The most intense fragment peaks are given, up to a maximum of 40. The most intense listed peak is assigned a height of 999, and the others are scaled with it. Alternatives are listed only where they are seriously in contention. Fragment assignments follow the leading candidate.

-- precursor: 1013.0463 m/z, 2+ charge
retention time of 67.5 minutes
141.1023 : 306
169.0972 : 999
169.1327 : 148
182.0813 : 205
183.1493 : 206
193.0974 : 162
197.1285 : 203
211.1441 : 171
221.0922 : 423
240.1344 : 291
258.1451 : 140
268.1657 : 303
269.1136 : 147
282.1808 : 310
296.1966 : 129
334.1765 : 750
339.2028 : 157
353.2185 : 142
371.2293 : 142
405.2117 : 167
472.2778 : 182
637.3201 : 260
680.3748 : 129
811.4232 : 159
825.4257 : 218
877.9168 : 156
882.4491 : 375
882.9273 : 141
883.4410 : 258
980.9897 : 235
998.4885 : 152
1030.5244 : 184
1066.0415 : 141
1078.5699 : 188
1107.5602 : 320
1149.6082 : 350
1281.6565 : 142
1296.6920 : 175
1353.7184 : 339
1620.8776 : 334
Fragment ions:
a2+	193.0974
b2+	221.0922
internal-APA	240.1344
y3-H2O+	258.1451
internal-PAV	268.1657
internal-IAP	282.1808
internal-PVV	296.1966
b3+	334.1765
internal-APAV	339.2028
internal-IAPA	353.2185
b4+	405.2117
y5+	472.2778
y7+	680.3748
y8-H2O+	825.4257
y13+	1296.6920
y14+	1353.7184
y17+	1620.8776
What it could be:
  GYIAPAVGPVVSAYHAPVVSA [90%]
Mods: none | Theoretical neutral mass: 2024.0731 Da | Precursor error: +2.4 ppm | Species: Hermetia illucens | Order not fixed by the main ion series: G1-Y2, P5-V7, P9-Y14, H15-A16, P17-A21

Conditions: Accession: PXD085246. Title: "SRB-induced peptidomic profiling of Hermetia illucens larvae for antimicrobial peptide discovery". Material from Hermetia illucens was analysed. Conditions of this sample: material: whole larvae; time: fifth-instar larvae, 24 h after challenge; treatment: untreated control; extract: 8 M urea lysate, ultrafiltration filtrate (peptides). Undigested sample; no protease applied. The instrument in this experiment was Q Exactive HF-X; ions were fragmented by HCD.